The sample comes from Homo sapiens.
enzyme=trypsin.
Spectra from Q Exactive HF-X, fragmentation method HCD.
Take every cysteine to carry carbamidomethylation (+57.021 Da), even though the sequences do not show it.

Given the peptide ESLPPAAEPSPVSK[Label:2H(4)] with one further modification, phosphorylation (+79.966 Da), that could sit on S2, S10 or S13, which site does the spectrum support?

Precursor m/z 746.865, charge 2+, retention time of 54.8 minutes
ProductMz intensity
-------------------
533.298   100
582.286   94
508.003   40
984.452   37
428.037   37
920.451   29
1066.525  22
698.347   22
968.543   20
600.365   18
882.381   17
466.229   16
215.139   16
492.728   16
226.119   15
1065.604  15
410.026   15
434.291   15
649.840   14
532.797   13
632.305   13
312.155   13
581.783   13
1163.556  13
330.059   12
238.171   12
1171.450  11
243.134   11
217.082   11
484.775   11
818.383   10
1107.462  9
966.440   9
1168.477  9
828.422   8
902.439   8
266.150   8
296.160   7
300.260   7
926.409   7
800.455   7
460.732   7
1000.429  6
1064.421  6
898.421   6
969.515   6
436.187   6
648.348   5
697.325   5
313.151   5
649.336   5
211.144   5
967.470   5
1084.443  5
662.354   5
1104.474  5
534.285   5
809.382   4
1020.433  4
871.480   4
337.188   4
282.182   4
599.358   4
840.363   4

Answer: S10 (ESLPPAAEPS[Phospho]PVSK[Label:2H(4)]). For y2 at 238.171 and y4 at 434.291, S10 gives a match and placement on S13 gives none. The ion evidence from y11++ at 582.286, y6 at 698.347 and y10 at 1066.525 matches a modified S10 and not a modification on S2.

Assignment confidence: 0.99
Explained peaks:
533.298 y11-H3PO4++
582.286 y11++
1066.525 y10
698.347 y6
968.543 y10-H3PO4
600.365 y6-H3PO4
466.229 PPAAE internal
1065.604 y11-H3PO4
434.291 y4
312.155 b3-H2O
1163.556 y11
238.171 y2
217.082 b2
484.775 y10-H3PO4++
266.150 PPA internal
800.455 y8-H3PO4
898.421 y8
211.144 LP internal
809.382 y7-H2O
871.480 y9-H3PO4
337.188 PPAA internal